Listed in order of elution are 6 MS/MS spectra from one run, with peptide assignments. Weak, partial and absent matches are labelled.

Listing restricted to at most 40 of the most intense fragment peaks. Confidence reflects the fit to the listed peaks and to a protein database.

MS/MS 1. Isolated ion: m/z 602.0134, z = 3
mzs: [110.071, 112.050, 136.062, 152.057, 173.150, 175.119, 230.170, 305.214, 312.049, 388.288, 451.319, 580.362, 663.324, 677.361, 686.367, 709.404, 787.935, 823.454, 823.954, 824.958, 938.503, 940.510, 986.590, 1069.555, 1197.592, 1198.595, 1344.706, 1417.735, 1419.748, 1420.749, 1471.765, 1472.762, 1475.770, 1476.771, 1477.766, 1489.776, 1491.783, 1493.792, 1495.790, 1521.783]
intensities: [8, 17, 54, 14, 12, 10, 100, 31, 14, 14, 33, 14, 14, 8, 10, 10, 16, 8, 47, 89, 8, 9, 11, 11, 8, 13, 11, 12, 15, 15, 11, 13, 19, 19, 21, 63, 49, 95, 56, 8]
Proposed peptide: [+304.2071]-NK[+304.2071]DEEEK[+304.2071] (prob. 0.55); alternatively [+304.2071]-NEDEK[+304.2071]EK[+304.2071] (prob. 0.05)
Neutral mass: 1803.018 Da
Ions assigned (top candidate):
* 451.319 = y1
* 580.362 = y2
* 709.404 = y3
* 677.361 = b6++
* 305.214 = cleaved tag

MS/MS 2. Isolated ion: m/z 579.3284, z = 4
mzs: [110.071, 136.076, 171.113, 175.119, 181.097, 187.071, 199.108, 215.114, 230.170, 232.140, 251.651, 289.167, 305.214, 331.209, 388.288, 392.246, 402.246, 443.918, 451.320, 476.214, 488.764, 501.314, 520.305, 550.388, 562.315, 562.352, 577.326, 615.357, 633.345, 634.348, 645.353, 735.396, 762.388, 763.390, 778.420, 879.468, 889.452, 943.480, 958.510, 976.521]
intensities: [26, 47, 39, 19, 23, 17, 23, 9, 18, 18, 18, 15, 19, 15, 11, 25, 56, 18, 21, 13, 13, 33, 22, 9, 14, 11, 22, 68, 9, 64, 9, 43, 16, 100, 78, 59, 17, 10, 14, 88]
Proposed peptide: [+304.2071]-QEM[+15.9949]HK[+304.2071]DLEEVK[+304.2071] (prob. 0.90)
Mods: a TMTpro tag on the N-terminus, oxidation on M3, a TMTpro tag on K5 and a TMTpro tag on K11
Calculated mass: 2313.2820 Da
Backbone bonds with an ion: 3 of 10
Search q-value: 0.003
Protein: Apolipoprotein A-I (APOA1, P15497)
Protein's organism: Bos taurus
Neutral mass: 2313.284 Da
Stretches of unproven order: Q1-E2, M3-E9
Ions assigned:
* 451.320 = y1
* 550.388 = y2
* 562.315 = b2
* 331.209 = y3-H2O++
* 645.353 = b3-CH4SO
* 110.071 = imm H
* 305.214 = cleaved tag
Likely co-fragmented peptide: [+304.2071]-SQGGEPTYNVAVGR/3 at m/z 580.31, with y1 175.119, y2 232.140, y4 402.246, y5 501.314, b2 520.305, b3 577.326, y6 615.357, b4 634.348, b5 763.390, y7 778.420, y8 879.468, y9 976.521

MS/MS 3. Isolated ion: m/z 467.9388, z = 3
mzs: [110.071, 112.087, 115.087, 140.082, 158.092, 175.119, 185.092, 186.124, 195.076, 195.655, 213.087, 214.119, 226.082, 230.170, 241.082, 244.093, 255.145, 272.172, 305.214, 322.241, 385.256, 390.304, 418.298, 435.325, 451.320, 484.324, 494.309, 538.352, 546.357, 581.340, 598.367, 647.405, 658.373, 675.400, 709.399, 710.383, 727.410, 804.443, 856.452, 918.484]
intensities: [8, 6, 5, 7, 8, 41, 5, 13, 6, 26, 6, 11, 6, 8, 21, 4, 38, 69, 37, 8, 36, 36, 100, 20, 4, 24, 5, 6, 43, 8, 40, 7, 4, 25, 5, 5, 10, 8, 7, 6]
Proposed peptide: [+304.2071]-IQEENVIPR (prob. 0.99)
Mods: a TMTpro tag on the N-terminus
Calculated mass: 1400.7948 Da
Backbone bonds with an ion: 8 of 8
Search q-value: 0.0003
Protein: Leucine-rich PPR motif-containing protein, mitochondrial (LRPPRC, P42704)
Protein's organism: Homo sapiens
Neutral mass: 1400.795 Da
Stretches of unproven order: none
Ions assigned:
* 175.119 = y1
* 272.172 = y2
* 385.256 = y3
* 484.324 = y4
* 598.367 = y5
* 727.410 = y6
* 856.452 = y7
* 418.298 = b1
* 546.357 = b2
* 675.400 = b3
* 804.443 = b4
* 918.484 = b5
* 158.092 = y1-NH3
* 255.145 = y2-NH3
* 581.340 = y5-NH3
* 709.399 = y6-H2O
* 710.383 = y6-NH3
* 658.373 = b3-NH3
* 390.304 = a1
* 647.405 = a3
* 186.124 = int. NV-CO
* 214.119 = int. NV
* 226.082 = int. EN-H2O
* 244.093 = int. EN
* 112.087 = imm R-NH3
* 305.214 = cleaved tag

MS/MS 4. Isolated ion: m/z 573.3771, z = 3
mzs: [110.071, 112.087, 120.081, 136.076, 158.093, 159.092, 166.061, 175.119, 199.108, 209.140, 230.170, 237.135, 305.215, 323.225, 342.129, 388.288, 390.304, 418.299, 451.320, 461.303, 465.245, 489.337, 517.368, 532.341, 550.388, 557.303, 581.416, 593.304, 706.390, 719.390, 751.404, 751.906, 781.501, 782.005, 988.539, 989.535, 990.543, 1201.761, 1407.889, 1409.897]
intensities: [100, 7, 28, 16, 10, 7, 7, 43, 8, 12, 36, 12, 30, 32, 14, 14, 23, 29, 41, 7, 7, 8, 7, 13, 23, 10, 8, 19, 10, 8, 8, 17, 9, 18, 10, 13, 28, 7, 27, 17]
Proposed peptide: [+304.2071]-LVLVK[+304.2071]PLGDR (prob. 0.90)
Mods: a TMTpro tag on the N-terminus and a TMTpro tag on K5
Calculated mass: 1717.1111 Da
Backbone bonds with an ion: 4 of 9
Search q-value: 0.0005
Protein: Protein TASOR (TASOR, Q9UK61)
Protein's organism: Homo sapiens
Neutral mass: 1717.109 Da
Stretches of unproven order: L3-K5, P6-D9
Ions assigned:
* 175.119 = y1
* 557.303 = y5
* 1201.761 = y8
* 418.299 = b1
* 517.368 = b2
* 581.416 = b5++
* 158.093 = y1-NH3
* 390.304 = a1
* 112.087 = imm R-NH3
* 305.215 = cleaved tag

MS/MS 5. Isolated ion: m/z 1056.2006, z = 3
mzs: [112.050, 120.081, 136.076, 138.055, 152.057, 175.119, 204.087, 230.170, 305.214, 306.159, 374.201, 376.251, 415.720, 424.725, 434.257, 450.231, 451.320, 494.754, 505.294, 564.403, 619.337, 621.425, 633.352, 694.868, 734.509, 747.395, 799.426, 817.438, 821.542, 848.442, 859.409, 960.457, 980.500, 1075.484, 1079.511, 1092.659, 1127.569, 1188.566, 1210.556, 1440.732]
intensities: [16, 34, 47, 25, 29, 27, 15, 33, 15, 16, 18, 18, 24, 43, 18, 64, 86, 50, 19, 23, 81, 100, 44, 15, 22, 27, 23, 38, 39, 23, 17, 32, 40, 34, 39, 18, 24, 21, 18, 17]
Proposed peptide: [+304.2071]-ANEPTYFTVDC[+57.0215]SEAGQGDVSIGIK[+304.2071] (prob. 0.90)
Mods: a TMTpro tag on the N-terminus, carbamidomethylation on C11 and a TMTpro tag on K24
Calculated mass: 3165.5785 Da
Backbone bonds with an ion: 11 of 23
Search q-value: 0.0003
Protein: Filamin-C (FLNC, Q14315)
Protein's organism: Homo sapiens
Neutral mass: 3165.580 Da
Stretches of unproven order: N2-E3, P4-T5, T8-Q16, G17-V19
Ions assigned:
* 451.320 = y1
* 564.403 = y2
* 621.425 = y3
* 734.509 = y4
* 821.542 = y5
* 1092.659 = y8
* 376.251 = b1
* 619.337 = b3
* 817.438 = b5
* 980.500 = b6
* 1127.569 = b7
* 799.426 = b5-H2O
* 120.081 = imm F
* 136.076 = imm Y
* 305.214 = cleaved tag
Likely co-fragmented peptide: [+304.2071]-EAQNTC[+57.0215]AMLTTFNEIDM[+15.9949]SNIQEMR/3 at m/z 1056.49, with y1 175.119, y2 306.159, b2 505.294, b3 633.352, b4 747.395, b5 848.442, b7 1079.511, b8 1210.556

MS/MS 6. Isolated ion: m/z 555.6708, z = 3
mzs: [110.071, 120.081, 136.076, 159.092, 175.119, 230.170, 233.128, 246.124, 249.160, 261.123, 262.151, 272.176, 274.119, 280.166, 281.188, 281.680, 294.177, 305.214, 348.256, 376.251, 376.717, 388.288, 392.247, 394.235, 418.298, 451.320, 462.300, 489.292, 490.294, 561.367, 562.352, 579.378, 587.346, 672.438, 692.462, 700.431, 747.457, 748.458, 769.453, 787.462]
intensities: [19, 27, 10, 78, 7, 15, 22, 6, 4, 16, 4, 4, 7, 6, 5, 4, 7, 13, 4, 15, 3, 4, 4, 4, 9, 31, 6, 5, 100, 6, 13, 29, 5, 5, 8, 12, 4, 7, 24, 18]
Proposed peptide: [+304.2071]-ANPLSWIQK[+304.2071] (prob. 0.99)
Mods: a TMTpro tag on the N-terminus and a TMTpro tag on K9
Calculated mass: 1663.9907 Da
Backbone bonds with an ion: 8 of 8
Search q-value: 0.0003
Protein: Disco-interacting protein 2 homolog A (DIP2A, Q14689)
Protein's organism: Homo sapiens
Neutral mass: 1663.991 Da
Stretches of unproven order: none
Ions assigned:
* 451.320 = y1
* 579.378 = y2
* 692.462 = y3
* 376.251 = b1
* 490.294 = b2
* 587.346 = b3
* 700.431 = b4
* 787.462 = b5
* 561.367 = y2-H2O
* 562.352 = y2-NH3
* 281.680 = y2-NH3++
* 769.453 = b5-H2O
* 348.256 = a1
* 462.300 = a2
* 672.438 = a4
* 246.124 = int. SW-CO
* 274.119 = int. SW
* 159.092 = imm W
* 305.214 = cleaved tag

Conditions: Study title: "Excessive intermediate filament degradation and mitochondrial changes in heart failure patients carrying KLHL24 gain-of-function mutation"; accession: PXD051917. Sampled organism(s): Homo sapiens. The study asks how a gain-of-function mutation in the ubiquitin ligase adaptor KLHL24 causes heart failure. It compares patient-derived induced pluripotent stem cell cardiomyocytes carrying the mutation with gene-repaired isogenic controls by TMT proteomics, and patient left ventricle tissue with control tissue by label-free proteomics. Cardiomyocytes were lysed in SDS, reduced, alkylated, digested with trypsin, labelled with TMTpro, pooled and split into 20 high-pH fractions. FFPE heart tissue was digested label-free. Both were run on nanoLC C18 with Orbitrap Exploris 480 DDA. Peptides were generated by digestion with trypsin. Data were collected with HCD fragmentation on Orbitrap Exploris 480.